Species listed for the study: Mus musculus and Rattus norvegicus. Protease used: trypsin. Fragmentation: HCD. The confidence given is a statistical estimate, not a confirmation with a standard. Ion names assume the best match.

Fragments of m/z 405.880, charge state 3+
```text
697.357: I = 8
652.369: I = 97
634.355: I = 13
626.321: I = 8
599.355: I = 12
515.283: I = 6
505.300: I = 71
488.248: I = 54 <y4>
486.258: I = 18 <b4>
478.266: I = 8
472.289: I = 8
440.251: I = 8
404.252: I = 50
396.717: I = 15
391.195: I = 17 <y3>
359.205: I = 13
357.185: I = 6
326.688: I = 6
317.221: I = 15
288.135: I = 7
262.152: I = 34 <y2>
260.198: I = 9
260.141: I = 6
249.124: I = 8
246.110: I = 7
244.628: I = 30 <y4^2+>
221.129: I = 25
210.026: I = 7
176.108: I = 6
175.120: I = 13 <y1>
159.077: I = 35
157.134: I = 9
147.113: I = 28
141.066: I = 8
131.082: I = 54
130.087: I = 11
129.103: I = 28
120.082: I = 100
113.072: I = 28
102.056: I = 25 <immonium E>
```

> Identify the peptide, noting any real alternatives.
1. KLEDLEPESR 0.99